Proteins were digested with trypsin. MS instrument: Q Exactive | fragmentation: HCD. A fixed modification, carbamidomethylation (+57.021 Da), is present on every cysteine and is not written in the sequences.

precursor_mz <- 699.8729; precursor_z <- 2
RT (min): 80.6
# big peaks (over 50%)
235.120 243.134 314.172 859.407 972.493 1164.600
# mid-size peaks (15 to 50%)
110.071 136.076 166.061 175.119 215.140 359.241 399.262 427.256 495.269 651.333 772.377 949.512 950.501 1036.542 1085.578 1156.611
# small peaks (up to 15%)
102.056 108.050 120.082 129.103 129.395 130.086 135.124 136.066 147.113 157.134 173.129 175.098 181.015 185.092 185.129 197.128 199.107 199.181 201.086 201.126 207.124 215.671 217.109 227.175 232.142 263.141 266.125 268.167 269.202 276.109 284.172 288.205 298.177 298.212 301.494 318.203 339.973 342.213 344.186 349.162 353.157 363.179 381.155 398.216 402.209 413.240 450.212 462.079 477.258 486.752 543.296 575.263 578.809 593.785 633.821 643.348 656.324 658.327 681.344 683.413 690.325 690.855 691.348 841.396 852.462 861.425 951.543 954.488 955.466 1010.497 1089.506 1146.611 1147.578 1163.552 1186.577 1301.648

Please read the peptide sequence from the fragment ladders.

Converting the precursor at m/z 699.8729 (2+) to neutral mass gives 1397.731 Da.

The y series is read from the C-terminus and starts from water plus a proton (19.018):
y1 147.113: +128.095 = K
y2 284.172: +137.059 = H
y(n) 398.216: +114.044 = a mass that would fit N, or G + G
y(n) 495.269: +97.053 = P
y(n) 658.327: +163.058 = Y
y(n) 772.377: +114.050 = N
y(n) 859.407: +87.030 = S
y(n) 972.493: +113.086 = L/I
y(n) 1085.578: +113.085 = L/I
y(n) 1156.611: +71.033 = A
Step from the last y ion to MH+: 242.13 = perhaps E + L/I, or K + N (order unknown)

b ladder (N-terminus first), start = proton (1.007):
b2 243.134: +242.127 = perhaps E + L/I, or K + N (order unknown)
b3 314.172: +71.038 = A
b4 427.256: +113.084 = L/I

These steps get as far as [gap 242.127]ALLSNYP[gap 114.044]HK, leaving the gaps open. L is written for L/I.

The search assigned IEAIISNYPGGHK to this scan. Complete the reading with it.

IE weighs 242.127, for the gap of 242.127.
GG weighs 114.043, for the gap of 114.044.
The peptide's calculated mass is 1397.730 Da.

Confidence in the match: near certain, 99%
Identified fragments:
mz,ion
102.056,E immonium
110.071,H immonium
129.103,y1-H2O
130.086,y1-NH3
136.076,Y immonium
147.113,y1
157.134,internal-AI-CO
173.129,internal-IS-CO
185.129,internal-AI
199.181,internal-II-CO
201.086,internal-EA
201.126,internal-IS
215.140,a2
227.175,internal-II
243.134,b2
284.172,y2
298.212,internal-AII
314.172,b3
349.162,internal-PGGH
398.216,y4
399.262,a4
427.256,b4
486.752,y9++
495.269,y5
543.296,y10++
578.809,y11++
658.327,y6
772.377,y7
841.396,y8-H2O
859.407,y8
954.488,y9-H2O
955.466,y9-NH3
972.493,y9
1085.578,y10
1156.611,y11